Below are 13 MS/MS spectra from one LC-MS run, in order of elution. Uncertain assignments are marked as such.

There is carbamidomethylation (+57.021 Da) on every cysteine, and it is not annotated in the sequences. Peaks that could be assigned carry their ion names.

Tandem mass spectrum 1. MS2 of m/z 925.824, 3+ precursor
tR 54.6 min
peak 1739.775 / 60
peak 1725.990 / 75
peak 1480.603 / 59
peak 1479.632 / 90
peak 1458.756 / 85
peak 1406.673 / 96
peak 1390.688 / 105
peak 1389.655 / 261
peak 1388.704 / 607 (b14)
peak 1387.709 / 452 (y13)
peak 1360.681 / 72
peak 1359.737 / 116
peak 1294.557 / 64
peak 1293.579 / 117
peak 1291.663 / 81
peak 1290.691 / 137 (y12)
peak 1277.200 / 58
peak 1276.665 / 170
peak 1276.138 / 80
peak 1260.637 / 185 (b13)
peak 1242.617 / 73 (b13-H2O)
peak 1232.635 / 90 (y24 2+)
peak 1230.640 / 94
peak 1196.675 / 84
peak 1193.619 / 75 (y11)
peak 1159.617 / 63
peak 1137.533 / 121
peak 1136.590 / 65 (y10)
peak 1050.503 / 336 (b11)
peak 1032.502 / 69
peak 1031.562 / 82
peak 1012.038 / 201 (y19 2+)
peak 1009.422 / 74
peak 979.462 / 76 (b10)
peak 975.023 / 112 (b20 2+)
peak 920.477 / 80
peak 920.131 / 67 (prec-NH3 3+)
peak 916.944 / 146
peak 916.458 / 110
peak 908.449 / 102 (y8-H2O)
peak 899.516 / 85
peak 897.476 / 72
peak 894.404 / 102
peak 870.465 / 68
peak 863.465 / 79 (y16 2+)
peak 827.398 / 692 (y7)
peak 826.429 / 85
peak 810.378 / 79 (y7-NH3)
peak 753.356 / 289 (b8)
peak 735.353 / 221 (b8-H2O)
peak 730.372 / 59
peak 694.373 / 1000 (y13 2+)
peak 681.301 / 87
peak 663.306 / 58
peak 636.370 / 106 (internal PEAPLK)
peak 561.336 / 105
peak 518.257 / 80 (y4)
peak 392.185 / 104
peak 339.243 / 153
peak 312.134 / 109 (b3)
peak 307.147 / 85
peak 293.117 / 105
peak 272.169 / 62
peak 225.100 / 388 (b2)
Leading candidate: SHSGPSSLPEAPLKPPGPLVPPDQQDK
Probability: 90%
Modified residues: none
Bonds covered: 12 of 26
Protein: Golgin subfamily A member 3 (GOLGA3, Q08378)
Measured neutral mass: 2774.450 Da

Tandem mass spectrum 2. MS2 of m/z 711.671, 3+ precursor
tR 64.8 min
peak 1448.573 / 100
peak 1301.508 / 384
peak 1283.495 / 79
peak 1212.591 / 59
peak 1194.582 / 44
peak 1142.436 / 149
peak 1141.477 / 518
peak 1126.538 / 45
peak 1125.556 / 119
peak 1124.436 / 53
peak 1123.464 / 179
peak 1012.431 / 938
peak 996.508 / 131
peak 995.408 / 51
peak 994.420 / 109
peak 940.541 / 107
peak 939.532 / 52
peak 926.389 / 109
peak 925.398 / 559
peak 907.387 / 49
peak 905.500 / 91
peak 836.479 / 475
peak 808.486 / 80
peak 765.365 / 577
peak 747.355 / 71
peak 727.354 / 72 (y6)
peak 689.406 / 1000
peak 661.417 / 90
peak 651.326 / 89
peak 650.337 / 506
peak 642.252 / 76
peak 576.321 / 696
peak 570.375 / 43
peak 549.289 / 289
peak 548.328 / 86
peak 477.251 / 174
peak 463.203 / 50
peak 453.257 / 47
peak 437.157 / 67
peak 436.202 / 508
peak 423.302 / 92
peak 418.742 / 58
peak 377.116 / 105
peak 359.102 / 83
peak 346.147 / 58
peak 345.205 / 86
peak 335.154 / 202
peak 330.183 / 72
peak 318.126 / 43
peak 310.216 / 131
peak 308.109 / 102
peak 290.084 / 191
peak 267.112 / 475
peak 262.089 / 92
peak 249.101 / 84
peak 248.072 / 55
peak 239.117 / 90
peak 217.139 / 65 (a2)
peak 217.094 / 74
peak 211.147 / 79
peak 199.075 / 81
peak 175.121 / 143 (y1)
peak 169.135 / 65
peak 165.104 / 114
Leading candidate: IMQVNGWDMTMVTHDQAR
Probability: 60%
Measured neutral mass: 2131.991 Da

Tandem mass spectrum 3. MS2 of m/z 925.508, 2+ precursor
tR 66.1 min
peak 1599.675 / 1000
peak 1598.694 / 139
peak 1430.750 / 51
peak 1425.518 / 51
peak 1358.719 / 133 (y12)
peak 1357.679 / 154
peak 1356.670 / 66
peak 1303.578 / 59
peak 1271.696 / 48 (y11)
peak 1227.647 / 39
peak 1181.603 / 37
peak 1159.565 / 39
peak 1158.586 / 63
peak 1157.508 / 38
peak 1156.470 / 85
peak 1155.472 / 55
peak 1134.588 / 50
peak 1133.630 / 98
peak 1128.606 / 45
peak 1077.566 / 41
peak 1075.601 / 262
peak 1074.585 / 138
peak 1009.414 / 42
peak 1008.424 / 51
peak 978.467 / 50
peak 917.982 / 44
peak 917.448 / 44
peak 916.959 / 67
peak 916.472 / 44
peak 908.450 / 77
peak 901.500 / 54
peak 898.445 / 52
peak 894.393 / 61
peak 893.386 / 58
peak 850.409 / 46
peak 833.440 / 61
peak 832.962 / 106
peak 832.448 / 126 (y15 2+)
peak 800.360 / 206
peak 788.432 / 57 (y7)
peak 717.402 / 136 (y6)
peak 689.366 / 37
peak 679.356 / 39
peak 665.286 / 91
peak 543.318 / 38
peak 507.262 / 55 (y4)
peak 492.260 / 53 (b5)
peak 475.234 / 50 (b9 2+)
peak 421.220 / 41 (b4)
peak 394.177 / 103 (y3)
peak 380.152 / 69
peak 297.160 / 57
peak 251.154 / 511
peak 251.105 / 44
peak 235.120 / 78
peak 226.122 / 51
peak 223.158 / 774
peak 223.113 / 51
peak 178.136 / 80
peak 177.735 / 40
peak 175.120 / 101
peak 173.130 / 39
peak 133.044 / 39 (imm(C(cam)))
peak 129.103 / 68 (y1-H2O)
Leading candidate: VSPHASLQELAPIICSK
Probability: 90%
Modified residues: only the fixed ones
Bonds covered: 9 of 16
Protein: Cordon-bleu protein-like 1 (COBLL1, Q53SF7)
Measured neutral mass: 1849.001 Da

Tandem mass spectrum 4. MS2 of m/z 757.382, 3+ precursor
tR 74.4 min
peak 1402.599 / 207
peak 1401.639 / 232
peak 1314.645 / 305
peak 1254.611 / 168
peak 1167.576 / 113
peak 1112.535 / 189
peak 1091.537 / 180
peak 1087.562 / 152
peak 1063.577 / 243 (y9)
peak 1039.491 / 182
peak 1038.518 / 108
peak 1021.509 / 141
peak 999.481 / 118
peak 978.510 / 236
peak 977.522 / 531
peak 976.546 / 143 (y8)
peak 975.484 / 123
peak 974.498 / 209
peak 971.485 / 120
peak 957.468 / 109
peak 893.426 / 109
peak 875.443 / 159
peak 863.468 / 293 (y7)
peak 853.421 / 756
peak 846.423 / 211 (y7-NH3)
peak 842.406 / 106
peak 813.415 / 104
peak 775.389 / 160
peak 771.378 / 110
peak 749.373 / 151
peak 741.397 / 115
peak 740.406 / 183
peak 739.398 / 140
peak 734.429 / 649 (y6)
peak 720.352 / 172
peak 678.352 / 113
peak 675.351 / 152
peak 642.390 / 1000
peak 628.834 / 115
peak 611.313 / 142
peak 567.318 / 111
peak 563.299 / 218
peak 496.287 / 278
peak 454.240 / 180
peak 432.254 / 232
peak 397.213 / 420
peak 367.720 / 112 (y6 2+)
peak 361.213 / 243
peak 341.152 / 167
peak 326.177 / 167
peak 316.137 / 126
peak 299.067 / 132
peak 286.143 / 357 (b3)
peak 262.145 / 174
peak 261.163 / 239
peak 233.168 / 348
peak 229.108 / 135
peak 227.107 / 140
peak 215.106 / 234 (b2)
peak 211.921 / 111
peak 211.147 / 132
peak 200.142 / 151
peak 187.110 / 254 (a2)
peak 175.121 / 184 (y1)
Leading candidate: DVALSSGSACTSASLEPSYVLR
Probability: 90%
Modified residues: only the fixed ones
Bonds covered: 7 of 21
Protein: Cysteine desulfurase (NFS1, Q9Y697)
Measured neutral mass: 2269.124 Da

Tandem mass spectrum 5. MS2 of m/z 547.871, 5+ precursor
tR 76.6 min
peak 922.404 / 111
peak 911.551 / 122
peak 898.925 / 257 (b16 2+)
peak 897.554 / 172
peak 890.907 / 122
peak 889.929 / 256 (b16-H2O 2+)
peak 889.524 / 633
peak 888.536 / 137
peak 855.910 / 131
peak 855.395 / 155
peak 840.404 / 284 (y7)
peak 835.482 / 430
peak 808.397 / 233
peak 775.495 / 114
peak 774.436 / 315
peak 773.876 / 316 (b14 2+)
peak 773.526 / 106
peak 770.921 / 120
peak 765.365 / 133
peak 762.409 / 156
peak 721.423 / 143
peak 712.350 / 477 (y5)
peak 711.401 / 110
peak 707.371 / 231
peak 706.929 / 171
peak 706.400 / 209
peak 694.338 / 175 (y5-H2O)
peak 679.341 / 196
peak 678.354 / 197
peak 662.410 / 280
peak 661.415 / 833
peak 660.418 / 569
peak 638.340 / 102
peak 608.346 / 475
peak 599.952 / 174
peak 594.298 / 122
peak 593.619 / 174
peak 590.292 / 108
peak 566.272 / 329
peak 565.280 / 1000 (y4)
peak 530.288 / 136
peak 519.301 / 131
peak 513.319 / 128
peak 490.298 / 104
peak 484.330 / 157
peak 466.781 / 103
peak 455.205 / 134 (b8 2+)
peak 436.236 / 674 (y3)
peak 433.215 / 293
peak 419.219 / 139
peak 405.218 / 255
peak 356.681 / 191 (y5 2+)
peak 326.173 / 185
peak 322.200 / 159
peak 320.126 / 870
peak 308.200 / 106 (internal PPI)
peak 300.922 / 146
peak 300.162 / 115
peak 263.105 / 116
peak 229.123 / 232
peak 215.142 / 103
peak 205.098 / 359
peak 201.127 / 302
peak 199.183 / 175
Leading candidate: GDHSHLFDSKDPPIYSVGAFENFR
Probability: 90%
Modified residues: none
Bonds covered: 7 of 23
Protein: RNA-binding protein 12B (RBM12B, Q8IXT5)
Measured neutral mass: 2734.319 Da

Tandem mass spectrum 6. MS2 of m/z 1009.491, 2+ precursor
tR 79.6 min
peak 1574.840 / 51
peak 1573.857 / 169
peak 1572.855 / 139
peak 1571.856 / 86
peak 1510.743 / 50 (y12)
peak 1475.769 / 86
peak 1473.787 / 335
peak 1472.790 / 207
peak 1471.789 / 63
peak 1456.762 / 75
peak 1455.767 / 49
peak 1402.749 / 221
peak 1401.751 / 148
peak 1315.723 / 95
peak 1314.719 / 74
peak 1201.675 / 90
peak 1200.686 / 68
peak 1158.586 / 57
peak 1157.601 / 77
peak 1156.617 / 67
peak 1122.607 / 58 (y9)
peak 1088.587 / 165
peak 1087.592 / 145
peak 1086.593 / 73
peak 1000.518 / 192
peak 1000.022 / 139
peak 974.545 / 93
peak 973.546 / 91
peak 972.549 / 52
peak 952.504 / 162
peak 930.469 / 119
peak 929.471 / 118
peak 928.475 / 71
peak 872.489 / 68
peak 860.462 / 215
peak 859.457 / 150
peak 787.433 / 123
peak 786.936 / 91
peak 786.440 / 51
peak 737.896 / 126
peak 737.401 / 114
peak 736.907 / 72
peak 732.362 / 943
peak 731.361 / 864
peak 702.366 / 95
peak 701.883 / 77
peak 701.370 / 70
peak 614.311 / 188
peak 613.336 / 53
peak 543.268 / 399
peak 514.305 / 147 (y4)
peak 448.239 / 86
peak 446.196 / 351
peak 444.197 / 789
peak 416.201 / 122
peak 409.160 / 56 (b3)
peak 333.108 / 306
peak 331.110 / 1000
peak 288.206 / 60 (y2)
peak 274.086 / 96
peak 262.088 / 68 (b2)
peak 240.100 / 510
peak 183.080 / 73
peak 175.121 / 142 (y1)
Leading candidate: TCFVDCLIEQTHPEIR
Probability: 90%
Modified residues: only the fixed ones
Bonds covered: 7 of 15
Protein: 116 kDa U5 small nuclear ribonucleoprotein component (EFTUD2, Q15029)
Measured neutral mass: 2016.967 Da

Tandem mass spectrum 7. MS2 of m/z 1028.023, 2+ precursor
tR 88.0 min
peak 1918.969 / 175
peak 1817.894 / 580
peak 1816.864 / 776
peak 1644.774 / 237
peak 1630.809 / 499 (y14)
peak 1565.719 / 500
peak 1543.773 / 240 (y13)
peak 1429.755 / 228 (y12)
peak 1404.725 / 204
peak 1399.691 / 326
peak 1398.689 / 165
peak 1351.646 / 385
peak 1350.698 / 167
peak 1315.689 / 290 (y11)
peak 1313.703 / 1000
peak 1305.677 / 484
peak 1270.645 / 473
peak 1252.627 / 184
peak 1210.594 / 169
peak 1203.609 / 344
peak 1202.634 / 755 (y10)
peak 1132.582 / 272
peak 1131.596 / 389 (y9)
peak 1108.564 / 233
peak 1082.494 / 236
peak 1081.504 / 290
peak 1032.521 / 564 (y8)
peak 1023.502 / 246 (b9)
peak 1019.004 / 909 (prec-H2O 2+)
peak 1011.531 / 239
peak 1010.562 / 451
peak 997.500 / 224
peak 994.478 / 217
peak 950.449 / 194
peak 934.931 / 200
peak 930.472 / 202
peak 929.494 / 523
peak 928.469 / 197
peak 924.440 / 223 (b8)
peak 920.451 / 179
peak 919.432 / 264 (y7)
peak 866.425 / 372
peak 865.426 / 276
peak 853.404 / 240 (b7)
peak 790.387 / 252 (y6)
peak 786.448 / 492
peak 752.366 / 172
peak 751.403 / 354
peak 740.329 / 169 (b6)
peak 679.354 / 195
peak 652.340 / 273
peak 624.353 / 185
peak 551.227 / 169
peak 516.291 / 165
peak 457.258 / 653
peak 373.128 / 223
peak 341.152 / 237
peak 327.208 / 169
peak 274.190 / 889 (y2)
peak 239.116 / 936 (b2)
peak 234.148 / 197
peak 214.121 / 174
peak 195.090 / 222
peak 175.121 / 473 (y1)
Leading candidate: HTWSNNLAVLECLQDVR
Probability: 99%
Modified residues: only the fixed ones
Bonds covered: 12 of 16
Protein: Golgi apparatus protein 1 (GLG1, Q92896)
Measured neutral mass: 2054.031 Da

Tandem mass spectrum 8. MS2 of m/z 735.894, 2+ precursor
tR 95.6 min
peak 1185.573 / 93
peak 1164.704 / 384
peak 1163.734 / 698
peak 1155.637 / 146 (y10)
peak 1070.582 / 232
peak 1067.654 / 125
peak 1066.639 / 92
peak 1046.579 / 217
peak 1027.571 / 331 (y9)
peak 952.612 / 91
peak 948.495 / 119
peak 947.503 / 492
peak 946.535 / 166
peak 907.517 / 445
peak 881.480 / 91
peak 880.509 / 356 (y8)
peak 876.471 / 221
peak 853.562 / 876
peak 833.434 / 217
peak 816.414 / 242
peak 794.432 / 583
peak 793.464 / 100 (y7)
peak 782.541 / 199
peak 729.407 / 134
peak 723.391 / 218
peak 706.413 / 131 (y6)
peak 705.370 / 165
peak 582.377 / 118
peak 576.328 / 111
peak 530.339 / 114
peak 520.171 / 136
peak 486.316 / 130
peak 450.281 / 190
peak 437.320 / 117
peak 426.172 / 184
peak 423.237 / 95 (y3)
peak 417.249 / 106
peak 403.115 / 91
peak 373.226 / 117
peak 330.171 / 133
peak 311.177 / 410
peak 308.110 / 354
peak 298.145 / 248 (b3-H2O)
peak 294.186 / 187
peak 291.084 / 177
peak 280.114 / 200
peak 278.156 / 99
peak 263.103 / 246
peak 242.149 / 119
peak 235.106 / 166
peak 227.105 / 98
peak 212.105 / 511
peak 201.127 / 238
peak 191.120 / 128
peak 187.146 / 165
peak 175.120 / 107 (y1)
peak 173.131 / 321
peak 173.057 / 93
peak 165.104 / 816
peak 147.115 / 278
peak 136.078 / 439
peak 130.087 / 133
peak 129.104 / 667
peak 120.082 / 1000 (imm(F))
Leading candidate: DSIQFSSALVFTR
Probability: 90%
Modified residues: none
Bonds covered: 7 of 12
Protein: Glycosylated lysosomal membrane protein (GLMP, Q8WWB7)
Measured neutral mass: 1469.773 Da
Probably co-isolated: DFYVAFQDLPTR [z=2] - 263.103 (b2) | 373.226 (y3) | 426.172 (b3) | 876.471 (y7) | 947.503 (y8) | 1046.579 (y9)

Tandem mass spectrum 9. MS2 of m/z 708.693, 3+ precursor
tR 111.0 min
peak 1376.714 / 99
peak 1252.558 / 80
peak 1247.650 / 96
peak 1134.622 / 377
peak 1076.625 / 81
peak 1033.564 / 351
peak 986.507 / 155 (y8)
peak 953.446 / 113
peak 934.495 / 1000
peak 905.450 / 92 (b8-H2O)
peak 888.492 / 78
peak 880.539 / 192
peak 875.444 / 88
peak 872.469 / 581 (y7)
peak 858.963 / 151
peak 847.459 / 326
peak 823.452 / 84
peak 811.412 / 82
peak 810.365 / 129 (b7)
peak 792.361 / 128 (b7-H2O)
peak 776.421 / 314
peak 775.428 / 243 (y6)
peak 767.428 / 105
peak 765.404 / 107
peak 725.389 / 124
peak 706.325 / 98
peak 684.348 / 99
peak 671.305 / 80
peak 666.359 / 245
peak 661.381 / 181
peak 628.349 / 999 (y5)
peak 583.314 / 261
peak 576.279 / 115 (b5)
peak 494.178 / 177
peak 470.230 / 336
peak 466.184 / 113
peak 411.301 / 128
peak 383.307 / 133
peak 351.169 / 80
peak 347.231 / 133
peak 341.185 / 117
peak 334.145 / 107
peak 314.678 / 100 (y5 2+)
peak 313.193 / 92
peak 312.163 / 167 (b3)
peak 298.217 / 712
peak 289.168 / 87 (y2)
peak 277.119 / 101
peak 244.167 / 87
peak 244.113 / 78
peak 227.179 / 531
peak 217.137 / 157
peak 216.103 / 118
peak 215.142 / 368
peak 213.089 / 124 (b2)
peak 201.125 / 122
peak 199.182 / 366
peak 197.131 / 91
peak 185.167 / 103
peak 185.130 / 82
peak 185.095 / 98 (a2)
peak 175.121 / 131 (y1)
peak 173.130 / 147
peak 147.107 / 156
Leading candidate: DPVYTFSISQNPFPIENR
Probability: 90%
Modified residues: none
Bonds covered: 10 of 17
Protein: Nuclear protein localization protein 4 homolog (NPLOC4, Q8TAT6)
Measured neutral mass: 2123.057 Da

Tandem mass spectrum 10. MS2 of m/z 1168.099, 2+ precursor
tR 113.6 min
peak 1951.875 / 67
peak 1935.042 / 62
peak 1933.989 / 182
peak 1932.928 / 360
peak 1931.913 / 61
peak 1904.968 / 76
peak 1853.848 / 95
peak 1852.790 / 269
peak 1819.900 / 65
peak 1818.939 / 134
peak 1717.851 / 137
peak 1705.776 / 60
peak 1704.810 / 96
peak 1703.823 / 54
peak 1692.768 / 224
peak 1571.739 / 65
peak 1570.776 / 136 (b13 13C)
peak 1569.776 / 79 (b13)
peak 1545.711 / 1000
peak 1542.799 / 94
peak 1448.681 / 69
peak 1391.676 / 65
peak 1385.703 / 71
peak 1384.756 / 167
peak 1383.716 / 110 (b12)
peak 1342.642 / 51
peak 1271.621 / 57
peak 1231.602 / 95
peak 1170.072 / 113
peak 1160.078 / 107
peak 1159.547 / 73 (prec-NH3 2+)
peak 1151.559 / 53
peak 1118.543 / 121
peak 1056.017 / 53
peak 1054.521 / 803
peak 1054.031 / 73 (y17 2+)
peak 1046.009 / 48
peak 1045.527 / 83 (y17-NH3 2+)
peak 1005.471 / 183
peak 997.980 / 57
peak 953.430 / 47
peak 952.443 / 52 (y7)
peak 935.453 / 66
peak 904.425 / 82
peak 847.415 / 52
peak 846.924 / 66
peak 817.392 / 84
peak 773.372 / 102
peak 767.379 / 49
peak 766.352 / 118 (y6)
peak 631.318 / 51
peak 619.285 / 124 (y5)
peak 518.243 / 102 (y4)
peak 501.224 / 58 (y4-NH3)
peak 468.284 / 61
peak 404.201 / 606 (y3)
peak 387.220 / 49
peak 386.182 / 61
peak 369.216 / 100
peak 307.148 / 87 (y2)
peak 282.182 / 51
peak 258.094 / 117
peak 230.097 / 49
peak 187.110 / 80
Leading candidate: LDLPNRPETSFLWFTNPCK
Probability: 90%
Modified residues: only the fixed ones
Bonds covered: 7 of 18
Protein: Myoferlin (MYOF, Q9NZM1)
Measured neutral mass: 2334.183 Da

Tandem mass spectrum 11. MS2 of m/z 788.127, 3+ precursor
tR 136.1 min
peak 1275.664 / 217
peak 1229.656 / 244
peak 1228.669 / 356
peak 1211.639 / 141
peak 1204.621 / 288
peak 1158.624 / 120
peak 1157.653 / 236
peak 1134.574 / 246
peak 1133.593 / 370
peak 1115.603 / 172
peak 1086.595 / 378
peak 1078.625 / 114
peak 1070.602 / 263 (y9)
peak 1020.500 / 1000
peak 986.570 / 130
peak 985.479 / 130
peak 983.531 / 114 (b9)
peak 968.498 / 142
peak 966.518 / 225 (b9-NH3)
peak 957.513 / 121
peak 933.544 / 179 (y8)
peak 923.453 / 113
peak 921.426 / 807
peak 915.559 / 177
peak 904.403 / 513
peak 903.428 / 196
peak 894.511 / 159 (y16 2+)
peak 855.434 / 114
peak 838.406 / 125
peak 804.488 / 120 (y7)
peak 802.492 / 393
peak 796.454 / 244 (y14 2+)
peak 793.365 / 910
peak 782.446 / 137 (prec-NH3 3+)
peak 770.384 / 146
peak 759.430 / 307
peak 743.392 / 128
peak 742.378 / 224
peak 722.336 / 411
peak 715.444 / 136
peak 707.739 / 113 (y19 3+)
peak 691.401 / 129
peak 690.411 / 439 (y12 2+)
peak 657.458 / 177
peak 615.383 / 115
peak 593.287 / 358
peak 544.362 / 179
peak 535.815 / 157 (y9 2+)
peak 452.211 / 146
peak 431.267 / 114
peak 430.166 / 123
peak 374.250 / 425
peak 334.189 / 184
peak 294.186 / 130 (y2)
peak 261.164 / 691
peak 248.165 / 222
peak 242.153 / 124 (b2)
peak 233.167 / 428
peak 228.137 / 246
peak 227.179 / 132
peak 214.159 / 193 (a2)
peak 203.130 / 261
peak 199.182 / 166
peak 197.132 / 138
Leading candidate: QIPVHPVPDPLVHEVLNLAFK
Probability: 90%
Modified residues: none
Bonds covered: 8 of 20
Protein: Protein furry homolog-like (FRYL, O94915)
Measured neutral mass: 2361.359 Da

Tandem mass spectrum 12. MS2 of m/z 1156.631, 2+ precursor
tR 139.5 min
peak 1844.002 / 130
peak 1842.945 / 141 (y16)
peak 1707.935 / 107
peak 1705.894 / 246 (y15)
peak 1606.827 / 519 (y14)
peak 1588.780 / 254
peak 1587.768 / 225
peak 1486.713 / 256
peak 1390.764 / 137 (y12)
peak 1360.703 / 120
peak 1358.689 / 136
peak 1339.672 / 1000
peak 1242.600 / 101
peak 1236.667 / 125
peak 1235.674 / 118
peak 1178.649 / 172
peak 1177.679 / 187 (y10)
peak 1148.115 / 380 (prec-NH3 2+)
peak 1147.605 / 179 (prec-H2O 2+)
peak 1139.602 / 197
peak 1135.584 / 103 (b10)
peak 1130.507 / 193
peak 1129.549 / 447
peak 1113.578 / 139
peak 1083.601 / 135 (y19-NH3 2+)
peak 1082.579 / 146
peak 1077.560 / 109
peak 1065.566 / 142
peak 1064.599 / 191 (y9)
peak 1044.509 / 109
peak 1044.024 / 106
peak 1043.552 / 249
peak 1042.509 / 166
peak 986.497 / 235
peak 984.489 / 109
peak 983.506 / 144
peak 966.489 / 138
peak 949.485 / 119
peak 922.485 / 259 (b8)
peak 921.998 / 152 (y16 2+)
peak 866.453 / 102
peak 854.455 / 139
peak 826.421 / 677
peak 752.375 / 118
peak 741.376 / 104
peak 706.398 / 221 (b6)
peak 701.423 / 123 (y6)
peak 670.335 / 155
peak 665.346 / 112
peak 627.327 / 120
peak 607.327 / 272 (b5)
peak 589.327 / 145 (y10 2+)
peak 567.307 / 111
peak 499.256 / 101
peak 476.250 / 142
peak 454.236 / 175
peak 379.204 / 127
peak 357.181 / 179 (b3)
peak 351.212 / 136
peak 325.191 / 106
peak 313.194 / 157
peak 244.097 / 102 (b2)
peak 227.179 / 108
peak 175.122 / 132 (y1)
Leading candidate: ENILHVSENVIFTDVNSILR
Probability: 90%
Modified residues: none
Bonds covered: 10 of 19
Protein: Bifunctional glutamate/proline--tRNA ligase (EPRS1, P07814)
Measured neutral mass: 2311.247 Da

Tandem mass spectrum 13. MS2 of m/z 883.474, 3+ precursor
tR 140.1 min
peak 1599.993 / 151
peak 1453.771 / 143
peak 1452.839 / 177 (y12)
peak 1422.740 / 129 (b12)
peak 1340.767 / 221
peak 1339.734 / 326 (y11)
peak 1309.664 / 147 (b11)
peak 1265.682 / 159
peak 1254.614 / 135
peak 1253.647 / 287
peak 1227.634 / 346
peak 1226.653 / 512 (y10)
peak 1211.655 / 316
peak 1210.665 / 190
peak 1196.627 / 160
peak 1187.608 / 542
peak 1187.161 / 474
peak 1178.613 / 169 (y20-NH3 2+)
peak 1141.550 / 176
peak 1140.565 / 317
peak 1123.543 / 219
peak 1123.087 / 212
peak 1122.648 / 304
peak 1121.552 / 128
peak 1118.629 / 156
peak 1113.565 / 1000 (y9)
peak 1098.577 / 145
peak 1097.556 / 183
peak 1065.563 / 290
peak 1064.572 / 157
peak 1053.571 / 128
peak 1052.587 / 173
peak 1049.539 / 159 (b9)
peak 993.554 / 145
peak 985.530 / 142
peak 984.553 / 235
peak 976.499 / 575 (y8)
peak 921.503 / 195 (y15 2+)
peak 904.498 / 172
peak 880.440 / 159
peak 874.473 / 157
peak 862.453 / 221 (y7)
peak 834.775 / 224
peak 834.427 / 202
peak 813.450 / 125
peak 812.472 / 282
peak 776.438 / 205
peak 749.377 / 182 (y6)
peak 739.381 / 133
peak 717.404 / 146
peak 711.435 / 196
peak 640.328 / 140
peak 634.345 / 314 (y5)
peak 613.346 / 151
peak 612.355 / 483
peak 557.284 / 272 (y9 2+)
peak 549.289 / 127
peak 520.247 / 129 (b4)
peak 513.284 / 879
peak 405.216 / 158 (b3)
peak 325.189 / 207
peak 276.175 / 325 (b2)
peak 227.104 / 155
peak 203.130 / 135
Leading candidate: FKEDSSLELFLLIHNLDSQMLR
Probability: 90%
Modified residues: none
Bonds covered: 13 of 21
Protein: Origin recognition complex subunit 2 (ORC2, Q13416)
Measured neutral mass: 2647.400 Da

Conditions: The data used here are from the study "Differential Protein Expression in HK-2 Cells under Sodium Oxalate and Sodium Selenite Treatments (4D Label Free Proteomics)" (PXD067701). The sample was taken from Homo sapiens. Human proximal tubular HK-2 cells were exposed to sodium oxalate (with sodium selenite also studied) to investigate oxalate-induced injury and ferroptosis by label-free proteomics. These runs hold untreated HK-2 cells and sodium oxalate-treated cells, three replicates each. Conditions of this sample: strain: HK-2; material: cells. Proteolytic enzyme: trypsin. Note that the data were acquired on Q Exactive with HCD fragmentation.